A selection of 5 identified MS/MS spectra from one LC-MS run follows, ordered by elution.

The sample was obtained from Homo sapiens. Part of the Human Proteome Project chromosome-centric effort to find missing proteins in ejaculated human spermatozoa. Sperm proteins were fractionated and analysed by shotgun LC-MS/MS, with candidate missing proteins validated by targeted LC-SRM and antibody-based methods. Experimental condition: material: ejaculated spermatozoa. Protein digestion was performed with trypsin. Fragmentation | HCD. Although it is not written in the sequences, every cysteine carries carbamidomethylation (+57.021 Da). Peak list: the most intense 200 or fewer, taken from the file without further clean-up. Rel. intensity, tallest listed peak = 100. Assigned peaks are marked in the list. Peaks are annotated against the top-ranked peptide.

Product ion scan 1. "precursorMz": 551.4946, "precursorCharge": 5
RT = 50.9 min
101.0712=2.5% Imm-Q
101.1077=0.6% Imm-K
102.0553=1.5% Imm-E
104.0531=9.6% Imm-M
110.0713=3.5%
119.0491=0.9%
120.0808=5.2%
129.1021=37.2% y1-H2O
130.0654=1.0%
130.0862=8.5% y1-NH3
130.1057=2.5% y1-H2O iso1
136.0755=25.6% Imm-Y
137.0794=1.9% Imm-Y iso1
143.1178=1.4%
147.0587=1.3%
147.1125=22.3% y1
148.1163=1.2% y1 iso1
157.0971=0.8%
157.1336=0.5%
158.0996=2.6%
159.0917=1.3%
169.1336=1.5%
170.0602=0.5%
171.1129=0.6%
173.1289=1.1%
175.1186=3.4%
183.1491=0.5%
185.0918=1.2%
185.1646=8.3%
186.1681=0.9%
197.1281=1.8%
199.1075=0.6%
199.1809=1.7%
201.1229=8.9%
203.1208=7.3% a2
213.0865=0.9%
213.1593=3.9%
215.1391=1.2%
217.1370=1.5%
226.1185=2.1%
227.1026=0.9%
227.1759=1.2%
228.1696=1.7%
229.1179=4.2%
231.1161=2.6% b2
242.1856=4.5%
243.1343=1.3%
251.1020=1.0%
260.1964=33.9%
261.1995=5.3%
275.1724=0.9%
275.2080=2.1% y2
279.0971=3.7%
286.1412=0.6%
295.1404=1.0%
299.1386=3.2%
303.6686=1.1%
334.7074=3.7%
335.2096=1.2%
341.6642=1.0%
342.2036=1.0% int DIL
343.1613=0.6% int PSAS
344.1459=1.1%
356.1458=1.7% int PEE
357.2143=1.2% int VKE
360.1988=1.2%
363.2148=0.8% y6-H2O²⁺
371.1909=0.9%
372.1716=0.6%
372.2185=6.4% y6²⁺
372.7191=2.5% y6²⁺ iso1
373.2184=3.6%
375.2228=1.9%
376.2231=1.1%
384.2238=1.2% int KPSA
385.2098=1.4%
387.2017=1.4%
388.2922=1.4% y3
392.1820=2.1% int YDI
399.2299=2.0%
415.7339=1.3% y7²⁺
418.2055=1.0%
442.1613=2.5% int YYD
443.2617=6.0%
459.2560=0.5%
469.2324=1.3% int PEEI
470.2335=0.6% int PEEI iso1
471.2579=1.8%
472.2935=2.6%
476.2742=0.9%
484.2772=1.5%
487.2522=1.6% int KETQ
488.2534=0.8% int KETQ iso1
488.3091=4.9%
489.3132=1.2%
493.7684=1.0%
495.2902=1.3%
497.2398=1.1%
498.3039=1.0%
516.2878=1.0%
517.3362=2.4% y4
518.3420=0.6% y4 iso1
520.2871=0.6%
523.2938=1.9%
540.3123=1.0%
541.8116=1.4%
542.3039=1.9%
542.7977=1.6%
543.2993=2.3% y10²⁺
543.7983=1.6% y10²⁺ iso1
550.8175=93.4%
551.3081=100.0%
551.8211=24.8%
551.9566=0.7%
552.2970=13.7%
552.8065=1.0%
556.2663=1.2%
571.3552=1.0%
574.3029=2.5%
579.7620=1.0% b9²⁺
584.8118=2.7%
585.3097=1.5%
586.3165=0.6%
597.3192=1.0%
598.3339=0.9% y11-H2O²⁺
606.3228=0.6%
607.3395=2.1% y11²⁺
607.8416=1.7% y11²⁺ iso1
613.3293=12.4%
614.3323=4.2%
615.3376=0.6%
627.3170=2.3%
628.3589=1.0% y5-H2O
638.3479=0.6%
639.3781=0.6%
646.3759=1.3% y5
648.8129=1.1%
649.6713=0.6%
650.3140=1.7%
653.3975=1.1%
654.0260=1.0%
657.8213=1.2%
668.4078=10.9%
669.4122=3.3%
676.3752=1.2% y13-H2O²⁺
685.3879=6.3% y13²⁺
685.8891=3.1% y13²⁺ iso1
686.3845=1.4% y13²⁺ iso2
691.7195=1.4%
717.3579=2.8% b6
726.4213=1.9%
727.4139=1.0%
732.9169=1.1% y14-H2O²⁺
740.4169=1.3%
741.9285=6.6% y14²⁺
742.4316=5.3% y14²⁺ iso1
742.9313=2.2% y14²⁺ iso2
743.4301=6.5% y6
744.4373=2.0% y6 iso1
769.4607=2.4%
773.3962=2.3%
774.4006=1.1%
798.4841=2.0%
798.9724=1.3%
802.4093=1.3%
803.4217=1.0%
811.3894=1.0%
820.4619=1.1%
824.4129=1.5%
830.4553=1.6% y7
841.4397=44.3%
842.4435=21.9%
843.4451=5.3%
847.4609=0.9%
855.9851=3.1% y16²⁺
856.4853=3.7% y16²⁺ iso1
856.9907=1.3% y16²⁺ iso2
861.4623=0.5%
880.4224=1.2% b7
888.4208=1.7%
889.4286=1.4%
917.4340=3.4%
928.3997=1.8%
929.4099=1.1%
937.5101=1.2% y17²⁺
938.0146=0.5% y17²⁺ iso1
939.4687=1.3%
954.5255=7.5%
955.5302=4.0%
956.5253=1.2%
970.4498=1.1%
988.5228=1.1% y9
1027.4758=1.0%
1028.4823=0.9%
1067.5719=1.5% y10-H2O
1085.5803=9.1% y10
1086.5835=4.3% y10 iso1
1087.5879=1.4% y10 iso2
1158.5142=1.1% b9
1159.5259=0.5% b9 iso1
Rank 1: MVKETQYYDILGVKPSASPEEIKK
Certainty: secure, 99%
Close rivals: none found
Modified residues: none
Backbone bonds with an ion: 17 of 23
Stretches of unproven order: M1-V2, K3-Q6, G12-V13, S16-A17

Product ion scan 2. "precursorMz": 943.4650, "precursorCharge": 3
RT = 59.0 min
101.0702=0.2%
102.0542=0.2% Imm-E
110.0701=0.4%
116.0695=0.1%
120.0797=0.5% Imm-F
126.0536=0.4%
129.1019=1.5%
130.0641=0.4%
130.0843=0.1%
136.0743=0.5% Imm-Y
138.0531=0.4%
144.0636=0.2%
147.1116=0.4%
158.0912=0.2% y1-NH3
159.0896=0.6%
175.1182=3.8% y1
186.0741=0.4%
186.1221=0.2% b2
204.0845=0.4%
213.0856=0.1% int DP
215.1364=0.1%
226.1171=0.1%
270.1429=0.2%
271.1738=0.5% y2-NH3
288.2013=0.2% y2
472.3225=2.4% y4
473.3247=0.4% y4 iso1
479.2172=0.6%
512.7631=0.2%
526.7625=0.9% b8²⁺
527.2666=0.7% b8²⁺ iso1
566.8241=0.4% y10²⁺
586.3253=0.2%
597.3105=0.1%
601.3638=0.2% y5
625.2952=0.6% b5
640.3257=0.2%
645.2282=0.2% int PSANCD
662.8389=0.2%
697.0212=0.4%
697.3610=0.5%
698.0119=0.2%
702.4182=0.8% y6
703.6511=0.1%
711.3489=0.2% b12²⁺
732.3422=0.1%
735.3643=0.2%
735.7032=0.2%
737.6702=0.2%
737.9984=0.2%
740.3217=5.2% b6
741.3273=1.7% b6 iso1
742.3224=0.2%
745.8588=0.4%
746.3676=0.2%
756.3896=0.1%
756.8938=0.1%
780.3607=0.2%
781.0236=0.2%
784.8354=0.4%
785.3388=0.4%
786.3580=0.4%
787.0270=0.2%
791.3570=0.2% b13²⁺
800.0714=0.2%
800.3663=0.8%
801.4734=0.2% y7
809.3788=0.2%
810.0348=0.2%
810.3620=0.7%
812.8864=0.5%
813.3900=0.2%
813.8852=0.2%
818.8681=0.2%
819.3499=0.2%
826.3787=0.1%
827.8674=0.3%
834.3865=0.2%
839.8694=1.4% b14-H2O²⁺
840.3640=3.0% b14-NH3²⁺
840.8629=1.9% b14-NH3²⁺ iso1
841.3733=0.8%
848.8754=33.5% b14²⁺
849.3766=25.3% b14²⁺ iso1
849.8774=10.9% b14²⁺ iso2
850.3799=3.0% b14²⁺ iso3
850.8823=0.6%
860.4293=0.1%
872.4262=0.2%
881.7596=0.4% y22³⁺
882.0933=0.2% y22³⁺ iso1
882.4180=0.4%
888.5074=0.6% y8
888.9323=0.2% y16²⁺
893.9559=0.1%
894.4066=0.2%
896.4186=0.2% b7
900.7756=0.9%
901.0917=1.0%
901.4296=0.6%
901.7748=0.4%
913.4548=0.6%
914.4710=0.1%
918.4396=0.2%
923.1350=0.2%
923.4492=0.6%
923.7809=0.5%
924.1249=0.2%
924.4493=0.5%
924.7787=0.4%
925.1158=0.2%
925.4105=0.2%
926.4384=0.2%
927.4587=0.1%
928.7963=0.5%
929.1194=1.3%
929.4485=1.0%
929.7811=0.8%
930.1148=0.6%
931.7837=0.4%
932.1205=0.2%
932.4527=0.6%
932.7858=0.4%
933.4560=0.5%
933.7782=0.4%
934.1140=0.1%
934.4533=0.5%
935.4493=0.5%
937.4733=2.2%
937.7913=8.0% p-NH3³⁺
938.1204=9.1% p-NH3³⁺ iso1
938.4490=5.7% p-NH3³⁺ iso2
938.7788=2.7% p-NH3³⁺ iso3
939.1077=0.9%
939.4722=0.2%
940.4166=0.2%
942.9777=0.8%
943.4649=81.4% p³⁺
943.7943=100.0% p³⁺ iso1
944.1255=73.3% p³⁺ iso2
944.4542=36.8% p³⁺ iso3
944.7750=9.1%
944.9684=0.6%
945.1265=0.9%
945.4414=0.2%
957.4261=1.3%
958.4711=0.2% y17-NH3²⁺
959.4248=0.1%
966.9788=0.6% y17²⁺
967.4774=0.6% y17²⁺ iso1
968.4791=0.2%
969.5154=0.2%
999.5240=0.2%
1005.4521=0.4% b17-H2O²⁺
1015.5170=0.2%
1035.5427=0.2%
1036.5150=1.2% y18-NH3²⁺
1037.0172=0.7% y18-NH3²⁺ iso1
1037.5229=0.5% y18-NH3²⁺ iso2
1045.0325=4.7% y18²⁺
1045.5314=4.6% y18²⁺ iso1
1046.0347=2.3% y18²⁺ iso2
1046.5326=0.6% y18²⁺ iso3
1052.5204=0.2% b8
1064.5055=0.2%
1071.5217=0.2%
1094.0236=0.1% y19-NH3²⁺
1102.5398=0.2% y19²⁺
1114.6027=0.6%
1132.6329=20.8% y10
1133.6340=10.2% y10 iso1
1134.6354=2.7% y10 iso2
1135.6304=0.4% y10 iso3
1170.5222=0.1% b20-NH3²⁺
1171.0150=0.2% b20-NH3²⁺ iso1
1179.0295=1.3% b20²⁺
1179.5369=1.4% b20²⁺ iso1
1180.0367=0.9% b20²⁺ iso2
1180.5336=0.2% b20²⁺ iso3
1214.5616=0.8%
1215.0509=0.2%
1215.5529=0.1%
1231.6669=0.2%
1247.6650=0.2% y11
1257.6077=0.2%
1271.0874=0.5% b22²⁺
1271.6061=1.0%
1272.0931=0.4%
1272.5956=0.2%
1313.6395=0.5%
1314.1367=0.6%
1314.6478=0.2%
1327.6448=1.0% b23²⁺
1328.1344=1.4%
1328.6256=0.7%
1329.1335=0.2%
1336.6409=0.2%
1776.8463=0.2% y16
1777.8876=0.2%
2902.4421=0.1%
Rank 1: KGYFEDRRPSANCDPFSVTEALIR
Certainty: probable, 90%
Close rivals: none found
Modified residues: only the fixed ones
Backbone bonds with an ion: 15 of 23
Stretches of unproven order: K1-G2, Y3-E5, P9-N12, P15-F16, A21-L22

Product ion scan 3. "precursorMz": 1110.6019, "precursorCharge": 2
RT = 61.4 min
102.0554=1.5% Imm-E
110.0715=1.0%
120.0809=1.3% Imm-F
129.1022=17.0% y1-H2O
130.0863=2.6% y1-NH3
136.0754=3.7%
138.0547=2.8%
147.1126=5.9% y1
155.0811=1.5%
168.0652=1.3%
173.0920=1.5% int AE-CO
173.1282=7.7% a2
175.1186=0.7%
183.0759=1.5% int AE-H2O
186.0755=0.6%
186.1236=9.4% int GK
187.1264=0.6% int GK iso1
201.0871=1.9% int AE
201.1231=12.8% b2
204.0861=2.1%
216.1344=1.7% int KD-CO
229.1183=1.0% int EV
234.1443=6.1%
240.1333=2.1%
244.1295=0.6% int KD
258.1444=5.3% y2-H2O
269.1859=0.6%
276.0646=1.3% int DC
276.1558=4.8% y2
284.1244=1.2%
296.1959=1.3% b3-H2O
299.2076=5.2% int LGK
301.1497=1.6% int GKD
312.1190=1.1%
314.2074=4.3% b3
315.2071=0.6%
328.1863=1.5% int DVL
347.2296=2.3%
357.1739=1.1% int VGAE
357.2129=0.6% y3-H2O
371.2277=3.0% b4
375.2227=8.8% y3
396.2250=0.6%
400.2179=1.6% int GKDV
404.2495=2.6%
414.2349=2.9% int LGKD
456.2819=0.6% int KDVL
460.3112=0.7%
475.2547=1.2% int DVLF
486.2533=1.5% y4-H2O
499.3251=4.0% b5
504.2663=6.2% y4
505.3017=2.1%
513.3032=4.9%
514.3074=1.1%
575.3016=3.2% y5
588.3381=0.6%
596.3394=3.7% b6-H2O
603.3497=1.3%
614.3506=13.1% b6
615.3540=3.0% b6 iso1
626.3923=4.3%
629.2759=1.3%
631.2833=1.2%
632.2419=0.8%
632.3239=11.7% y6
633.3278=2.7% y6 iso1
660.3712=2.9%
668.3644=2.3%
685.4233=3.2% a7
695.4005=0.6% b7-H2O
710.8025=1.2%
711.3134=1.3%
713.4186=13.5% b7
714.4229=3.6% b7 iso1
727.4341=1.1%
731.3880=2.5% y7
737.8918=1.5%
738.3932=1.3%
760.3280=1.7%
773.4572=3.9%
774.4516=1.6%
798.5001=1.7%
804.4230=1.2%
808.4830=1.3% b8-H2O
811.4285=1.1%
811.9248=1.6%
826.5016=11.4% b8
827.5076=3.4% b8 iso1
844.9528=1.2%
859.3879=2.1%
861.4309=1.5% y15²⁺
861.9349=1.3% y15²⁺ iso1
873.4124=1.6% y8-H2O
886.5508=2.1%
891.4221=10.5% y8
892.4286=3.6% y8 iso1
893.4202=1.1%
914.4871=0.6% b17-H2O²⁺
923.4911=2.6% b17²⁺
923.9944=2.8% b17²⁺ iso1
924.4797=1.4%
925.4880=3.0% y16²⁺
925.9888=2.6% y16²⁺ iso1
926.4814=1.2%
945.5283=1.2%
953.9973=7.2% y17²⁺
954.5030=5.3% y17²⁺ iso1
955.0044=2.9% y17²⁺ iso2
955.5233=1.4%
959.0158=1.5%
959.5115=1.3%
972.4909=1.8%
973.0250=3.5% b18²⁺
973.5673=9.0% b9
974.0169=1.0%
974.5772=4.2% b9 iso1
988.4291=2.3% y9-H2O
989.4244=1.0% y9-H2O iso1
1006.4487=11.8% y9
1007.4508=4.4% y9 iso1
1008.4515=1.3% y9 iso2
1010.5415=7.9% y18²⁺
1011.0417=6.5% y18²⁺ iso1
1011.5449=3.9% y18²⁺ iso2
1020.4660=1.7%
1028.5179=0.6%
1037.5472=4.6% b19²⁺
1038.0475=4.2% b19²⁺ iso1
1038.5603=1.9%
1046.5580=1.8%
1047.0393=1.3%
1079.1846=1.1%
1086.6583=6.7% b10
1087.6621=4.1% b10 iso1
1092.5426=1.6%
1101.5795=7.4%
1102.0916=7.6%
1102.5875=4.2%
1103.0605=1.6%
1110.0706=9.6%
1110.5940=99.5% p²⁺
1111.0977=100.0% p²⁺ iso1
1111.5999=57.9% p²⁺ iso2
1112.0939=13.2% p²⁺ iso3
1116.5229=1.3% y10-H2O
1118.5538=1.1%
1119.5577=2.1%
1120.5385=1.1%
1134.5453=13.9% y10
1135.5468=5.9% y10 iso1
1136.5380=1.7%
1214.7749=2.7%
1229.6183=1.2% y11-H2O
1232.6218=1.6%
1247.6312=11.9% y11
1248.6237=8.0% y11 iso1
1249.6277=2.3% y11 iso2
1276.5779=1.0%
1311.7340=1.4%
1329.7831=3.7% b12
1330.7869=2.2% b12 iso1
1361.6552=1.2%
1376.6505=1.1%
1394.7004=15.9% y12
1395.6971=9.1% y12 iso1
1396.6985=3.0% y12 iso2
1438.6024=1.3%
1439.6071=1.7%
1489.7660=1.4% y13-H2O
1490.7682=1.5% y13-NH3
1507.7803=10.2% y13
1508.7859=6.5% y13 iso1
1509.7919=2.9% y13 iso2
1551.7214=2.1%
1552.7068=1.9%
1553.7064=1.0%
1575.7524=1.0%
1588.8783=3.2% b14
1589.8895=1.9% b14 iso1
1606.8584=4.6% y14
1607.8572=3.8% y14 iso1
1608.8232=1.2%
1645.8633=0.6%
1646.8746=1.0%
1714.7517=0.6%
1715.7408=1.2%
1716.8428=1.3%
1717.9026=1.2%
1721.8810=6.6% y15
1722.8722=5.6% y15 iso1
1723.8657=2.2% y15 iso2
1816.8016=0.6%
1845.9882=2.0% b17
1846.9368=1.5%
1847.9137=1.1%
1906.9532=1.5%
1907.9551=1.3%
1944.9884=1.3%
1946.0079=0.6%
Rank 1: SLLGKDVLFLKDCVGAEVEK
Certainty: secure, 99%
Close rivals: none found
Modified residues: only the fixed ones
Backbone bonds with an ion: 18 of 19
Stretches of unproven order: S1-L2

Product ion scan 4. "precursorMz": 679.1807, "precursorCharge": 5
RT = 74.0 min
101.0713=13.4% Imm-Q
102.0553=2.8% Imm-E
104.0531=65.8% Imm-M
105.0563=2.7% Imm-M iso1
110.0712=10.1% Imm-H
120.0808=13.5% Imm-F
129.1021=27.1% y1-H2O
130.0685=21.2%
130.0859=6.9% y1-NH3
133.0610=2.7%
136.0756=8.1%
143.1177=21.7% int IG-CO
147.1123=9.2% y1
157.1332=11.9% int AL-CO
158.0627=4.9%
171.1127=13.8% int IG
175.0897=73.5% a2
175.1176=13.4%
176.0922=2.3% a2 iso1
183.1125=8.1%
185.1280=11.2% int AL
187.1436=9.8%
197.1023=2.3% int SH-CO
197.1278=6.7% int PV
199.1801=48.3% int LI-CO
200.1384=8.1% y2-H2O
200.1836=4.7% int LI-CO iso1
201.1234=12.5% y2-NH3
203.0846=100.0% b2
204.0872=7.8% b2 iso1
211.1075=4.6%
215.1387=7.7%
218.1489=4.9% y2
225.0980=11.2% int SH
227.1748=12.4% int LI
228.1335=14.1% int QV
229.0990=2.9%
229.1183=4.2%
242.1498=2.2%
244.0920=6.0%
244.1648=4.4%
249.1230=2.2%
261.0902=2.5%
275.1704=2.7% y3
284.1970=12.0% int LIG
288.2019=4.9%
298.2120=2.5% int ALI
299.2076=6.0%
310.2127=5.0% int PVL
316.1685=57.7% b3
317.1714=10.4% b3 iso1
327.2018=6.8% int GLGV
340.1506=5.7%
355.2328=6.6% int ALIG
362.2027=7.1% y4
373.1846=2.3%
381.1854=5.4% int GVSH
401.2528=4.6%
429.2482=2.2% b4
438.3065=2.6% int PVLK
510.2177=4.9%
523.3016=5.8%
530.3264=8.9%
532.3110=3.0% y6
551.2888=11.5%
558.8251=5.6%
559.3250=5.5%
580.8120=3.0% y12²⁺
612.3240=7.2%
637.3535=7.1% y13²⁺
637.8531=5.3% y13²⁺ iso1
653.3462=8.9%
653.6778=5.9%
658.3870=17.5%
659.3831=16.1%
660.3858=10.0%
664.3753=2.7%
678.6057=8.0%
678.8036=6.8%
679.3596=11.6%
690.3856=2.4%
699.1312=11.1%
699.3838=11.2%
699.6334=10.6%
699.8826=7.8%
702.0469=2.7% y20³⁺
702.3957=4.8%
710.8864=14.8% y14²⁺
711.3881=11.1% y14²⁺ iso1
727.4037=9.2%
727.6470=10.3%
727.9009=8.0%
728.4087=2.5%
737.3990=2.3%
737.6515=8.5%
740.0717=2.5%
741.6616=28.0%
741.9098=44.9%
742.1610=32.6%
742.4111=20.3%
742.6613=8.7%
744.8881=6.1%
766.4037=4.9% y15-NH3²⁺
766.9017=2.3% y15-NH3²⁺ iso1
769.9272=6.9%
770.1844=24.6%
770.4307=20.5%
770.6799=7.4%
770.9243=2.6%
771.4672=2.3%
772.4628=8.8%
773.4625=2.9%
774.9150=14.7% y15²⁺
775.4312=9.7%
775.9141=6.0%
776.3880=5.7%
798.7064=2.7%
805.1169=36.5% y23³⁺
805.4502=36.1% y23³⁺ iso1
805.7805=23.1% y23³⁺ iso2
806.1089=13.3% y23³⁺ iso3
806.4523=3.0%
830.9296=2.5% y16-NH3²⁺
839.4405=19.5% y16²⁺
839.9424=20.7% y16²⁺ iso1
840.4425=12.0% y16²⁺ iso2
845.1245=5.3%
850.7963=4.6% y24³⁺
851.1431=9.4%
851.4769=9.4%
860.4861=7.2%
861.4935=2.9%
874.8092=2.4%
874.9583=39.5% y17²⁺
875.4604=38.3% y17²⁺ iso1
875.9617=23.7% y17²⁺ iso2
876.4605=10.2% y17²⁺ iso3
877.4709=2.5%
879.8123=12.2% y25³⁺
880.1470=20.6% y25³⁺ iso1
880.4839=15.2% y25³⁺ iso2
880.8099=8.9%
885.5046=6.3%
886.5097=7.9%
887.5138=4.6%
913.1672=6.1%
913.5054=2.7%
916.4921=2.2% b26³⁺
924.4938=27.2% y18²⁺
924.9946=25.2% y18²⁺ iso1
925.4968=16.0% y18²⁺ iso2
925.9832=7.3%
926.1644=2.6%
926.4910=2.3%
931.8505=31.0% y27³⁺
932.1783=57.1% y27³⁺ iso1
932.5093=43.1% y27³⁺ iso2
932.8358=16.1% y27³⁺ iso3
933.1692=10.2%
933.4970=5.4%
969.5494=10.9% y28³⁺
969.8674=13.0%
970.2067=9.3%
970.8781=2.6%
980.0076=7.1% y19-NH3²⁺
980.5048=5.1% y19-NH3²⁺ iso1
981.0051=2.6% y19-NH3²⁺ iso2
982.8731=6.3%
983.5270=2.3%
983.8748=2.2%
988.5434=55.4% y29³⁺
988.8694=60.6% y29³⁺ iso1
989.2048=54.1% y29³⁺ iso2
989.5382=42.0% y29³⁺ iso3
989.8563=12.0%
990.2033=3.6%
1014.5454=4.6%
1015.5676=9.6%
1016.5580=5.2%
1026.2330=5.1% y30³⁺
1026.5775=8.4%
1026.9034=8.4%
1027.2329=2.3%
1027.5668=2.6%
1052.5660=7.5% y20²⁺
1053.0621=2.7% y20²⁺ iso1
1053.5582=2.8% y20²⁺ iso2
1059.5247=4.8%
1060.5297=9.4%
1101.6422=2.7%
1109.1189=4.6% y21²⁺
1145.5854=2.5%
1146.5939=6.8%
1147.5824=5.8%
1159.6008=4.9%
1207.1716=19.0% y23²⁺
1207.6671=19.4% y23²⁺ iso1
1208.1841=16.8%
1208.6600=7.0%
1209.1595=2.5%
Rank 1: MALIGLGVSHPVLKQVAEQFLNMRGGLGLSGAK
Certainty: secure, 99%
Close rivals: none found
Modified residues: none
Backbone bonds with an ion: 23 of 32
Stretches of unproven order: M1-A2, G7-V8, P11-V12, K14-Q15, N22-G26, G28-L29

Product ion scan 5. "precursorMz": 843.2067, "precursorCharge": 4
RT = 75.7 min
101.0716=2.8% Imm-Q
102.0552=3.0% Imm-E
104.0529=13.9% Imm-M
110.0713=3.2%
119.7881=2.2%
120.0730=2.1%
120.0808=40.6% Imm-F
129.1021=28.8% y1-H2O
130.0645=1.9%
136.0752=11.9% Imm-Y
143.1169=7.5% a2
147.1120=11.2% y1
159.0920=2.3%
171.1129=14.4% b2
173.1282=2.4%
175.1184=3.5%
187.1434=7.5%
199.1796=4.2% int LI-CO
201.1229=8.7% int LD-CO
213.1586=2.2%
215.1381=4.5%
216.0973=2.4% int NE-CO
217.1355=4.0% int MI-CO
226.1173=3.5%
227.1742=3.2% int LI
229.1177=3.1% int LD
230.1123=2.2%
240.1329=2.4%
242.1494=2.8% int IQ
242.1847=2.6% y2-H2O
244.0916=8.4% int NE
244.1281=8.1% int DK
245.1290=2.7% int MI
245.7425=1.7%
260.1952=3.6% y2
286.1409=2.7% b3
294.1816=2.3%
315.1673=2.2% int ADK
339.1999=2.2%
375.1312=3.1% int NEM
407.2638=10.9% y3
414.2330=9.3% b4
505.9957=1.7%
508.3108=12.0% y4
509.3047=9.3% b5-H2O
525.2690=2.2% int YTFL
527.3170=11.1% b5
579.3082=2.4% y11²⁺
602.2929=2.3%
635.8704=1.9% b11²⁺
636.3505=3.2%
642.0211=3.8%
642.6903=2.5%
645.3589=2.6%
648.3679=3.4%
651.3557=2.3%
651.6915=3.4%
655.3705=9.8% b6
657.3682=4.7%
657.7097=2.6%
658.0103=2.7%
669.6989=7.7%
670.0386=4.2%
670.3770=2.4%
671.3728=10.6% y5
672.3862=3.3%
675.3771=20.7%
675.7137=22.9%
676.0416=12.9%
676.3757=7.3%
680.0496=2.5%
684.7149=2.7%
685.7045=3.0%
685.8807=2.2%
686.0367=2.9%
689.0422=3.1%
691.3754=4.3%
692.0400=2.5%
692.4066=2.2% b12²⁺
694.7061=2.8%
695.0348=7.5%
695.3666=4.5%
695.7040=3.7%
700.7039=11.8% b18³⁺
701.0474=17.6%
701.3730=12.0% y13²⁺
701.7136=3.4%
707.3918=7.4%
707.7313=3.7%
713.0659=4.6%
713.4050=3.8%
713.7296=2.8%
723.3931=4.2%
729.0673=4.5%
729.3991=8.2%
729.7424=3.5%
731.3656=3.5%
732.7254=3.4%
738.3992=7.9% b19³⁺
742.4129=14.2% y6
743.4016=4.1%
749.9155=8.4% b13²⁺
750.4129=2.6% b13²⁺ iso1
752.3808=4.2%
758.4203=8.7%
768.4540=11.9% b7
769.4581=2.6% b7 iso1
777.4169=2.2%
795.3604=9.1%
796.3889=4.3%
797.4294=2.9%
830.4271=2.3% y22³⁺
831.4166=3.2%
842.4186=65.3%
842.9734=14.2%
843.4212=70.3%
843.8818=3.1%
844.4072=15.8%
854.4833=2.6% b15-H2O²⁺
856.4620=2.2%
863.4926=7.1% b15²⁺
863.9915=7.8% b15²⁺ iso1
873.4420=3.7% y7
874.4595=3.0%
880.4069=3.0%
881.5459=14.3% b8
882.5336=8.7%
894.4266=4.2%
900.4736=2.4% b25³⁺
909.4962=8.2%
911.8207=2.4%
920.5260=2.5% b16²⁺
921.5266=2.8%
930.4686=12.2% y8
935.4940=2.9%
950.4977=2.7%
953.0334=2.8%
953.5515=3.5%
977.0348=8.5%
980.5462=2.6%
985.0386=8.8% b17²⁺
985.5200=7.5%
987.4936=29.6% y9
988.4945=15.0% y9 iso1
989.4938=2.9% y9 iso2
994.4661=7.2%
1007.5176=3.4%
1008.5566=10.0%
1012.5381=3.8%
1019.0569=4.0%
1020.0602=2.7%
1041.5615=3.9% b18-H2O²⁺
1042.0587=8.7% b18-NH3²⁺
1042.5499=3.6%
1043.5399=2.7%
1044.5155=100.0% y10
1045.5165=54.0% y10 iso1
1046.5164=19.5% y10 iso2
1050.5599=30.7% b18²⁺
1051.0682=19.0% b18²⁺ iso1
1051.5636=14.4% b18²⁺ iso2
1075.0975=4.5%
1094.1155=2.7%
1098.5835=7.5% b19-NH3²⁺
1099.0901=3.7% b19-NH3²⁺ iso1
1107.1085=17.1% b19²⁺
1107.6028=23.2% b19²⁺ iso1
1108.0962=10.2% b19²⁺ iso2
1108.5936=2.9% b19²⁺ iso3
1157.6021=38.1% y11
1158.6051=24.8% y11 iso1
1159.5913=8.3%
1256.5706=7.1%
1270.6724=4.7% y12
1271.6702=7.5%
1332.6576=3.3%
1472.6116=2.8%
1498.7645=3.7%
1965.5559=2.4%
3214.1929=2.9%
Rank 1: VADKIQLIKNM[Oxidation]LDKVNEMIIGGGMAYTFLK
Certainty: secure, 98%
Close rivals: none found
Modified residues: oxidation on M11
Backbone bonds with an ion: 25 of 29
Stretches of unproven order: V1-A2, K9-M11, K14-V15